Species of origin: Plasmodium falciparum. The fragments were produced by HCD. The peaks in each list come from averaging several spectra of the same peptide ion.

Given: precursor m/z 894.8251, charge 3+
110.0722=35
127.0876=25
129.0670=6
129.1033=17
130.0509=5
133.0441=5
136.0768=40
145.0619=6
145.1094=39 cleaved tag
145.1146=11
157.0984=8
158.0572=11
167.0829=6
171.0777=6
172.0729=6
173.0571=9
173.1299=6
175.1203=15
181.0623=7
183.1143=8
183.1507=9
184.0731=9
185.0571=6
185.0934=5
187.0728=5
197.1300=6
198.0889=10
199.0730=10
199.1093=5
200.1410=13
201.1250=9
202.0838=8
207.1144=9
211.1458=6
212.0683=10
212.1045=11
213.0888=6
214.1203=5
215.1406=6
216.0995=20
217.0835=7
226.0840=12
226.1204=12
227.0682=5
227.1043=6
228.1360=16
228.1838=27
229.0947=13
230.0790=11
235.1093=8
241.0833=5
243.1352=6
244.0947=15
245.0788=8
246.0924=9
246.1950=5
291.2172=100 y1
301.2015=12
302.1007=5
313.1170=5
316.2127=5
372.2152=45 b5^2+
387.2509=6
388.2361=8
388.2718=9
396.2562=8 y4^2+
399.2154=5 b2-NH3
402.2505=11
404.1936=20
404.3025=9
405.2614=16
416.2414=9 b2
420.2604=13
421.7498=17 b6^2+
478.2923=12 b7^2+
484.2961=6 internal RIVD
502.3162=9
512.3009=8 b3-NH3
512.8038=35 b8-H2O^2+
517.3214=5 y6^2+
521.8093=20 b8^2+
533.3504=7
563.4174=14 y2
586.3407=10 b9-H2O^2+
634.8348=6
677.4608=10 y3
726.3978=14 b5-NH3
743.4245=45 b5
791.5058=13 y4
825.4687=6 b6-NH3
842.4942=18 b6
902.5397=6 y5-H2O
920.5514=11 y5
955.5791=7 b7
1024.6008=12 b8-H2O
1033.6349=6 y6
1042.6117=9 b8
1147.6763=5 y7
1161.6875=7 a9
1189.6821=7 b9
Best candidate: [iTRAQ4plex]-DRIVDVISFMNTNLENNK[iTRAQ4plex]K[iTRAQ4plex]
How sure: 99%
Not ruled out: none in contention
Monoisotopic mass: 2681.4536 Da
Explained intensity: 42%
Bond coverage: 13 of 18
Protein's organism: Plasmodium falciparum